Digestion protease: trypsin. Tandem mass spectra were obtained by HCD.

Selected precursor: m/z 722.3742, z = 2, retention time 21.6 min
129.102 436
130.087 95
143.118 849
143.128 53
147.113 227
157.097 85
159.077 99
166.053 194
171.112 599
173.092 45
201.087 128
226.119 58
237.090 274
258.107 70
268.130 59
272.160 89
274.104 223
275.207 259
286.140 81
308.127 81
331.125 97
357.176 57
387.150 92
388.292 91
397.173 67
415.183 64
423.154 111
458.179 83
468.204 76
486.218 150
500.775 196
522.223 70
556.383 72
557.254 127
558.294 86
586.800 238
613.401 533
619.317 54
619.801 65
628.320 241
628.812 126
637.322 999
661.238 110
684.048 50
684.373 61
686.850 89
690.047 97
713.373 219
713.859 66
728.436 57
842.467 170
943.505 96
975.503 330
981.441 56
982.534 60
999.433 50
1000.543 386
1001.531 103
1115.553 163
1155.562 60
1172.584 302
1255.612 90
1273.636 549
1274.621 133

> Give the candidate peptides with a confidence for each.
AVTGDGTNDGPALKK
Confidence: 99%

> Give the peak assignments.
129.102: y_1-H2O
130.087: y_1-NH3
143.118: a_2
147.113: y_1
159.077: internal TG
171.112: b_2
226.119: internal GPA
272.160: b_3
274.104: internal TGD
275.207: y_2
331.125: internal TND
388.292: y_3
500.775: y_10++
556.383: y_5
558.294: y_11++
586.800: y_12++
613.401: y_6
628.320: y_13-H2O++
628.812: y_13-NH3++
637.322: y_13++
686.850: y_14++
713.373: parent-H2O++
713.859: parent-NH3++
728.436: y_7
842.467: y_8
943.505: y_9
982.534: y_10-H2O
1000.543: y_10
1115.553: y_11
1155.562: y_12-NH3
1172.584: y_12
1255.612: y_13-H2O
1273.636: y_13

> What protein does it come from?
Plasma membrane calcium-transporting ATPase 3 (ATP2B3, Q16720), residues 790 to 804; it is shared, with other genes numbering 3.

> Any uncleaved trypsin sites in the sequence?
Missed cleavage count: 1; located after K14.